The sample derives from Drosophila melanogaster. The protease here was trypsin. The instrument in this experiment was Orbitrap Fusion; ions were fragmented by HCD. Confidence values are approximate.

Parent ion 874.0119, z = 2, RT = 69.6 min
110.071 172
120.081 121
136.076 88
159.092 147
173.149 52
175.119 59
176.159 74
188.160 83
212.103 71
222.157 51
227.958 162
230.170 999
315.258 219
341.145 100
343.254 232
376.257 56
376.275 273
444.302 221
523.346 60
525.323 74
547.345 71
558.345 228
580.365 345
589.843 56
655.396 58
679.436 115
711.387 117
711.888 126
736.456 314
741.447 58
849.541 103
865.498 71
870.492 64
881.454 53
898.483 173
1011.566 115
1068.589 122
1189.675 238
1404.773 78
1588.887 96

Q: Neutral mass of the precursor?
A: First m/z − 1.00728, then × 2: 1746.009 Da.

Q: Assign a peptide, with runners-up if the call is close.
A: {"(+229.16)-LTNPNEIGVGFK(+229.16)": "99%"}

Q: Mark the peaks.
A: cleaved tag at 230.170; y3 at 580.365; y5 at 736.456; y1 at 376.275; y9 at 1189.675; b1 at 343.254; b3 at 558.345; b2 at 444.302; a1 at 315.258; b6 at 898.483; b8 at 1068.589; immonium F at 120.081; y4 at 679.436; b7 at 1011.566; y6 at 849.541; int. PNE at 341.145; y11 at 1404.773; p-17^2 at 865.498; int. NP at 212.103; a6 at 870.492; y2 at 523.346; b4 at 655.396; b6-17 at 881.454

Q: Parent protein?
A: AFG3 like matrix AAA peptidase subunit 2, isoform A (Afg3l2, Q8T4G5), residues 317 to 328.

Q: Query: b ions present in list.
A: b1, b2, b3, b4, b6, b7 and b8.

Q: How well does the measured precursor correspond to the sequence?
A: Theory gives m/z 874.0114; the error is then +0.6 ppm.